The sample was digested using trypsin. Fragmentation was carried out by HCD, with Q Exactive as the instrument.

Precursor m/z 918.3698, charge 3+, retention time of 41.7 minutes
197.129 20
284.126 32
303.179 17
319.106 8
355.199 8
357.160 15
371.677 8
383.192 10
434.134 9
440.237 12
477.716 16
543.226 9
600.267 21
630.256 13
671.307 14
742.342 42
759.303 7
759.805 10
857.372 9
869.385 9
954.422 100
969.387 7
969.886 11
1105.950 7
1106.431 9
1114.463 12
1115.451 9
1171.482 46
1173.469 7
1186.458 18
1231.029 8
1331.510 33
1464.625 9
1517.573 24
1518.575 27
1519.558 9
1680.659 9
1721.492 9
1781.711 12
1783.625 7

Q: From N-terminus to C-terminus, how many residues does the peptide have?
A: Its length is 25 residues.

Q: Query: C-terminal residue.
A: It is arginine (R).

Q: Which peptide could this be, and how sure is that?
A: ADPVC[Carbamidomethyl]GTDGVTYWC[Carbamidomethyl]GC[Carbamidomethyl]PDAAC[Carbamidomethyl]HGAR
Estimated confidence: very strong

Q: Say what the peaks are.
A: 954.422 [y9], 1171.482 [y11], 742.342 [y7], 1331.510 [y12], 284.126 [b3], 1518.575 [y13 isotope], 1517.573 [y13], 600.267 [y5], 197.129 [internal PV], 303.179 [y3], 477.716 [y9++], 357.160 [internal PVC[Carbamidomethyl]], 671.307 [y6], 630.256 [internal PVC[Carbamidomethyl]GTD], 1781.711 [y15], 440.237 [y4], 1114.463 [y10], 969.886 [y17++ isotope], 759.805 [y13++ isotope], 383.192 [b4], 857.372 [y8], 1680.659 [y14], 434.134 [internal C[Carbamidomethyl]GTD], 543.226 [b5], 355.199 [a4], 371.677 [y7++], 319.106 [internal C[Carbamidomethyl]GT], 759.303 [y13++], 1105.950 [y20++], 969.387 [y17++]

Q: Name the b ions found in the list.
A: b3, b4 and b5.

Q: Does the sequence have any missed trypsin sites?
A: There are none.

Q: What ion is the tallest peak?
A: The ion y9 gives the peak at m/z 954.422; it corresponds to the last 9 residues (PDAACHGAR), charge 1+.

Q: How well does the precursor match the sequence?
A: By calculation the m/z is 918.3702, which means an error of -0.4 ppm.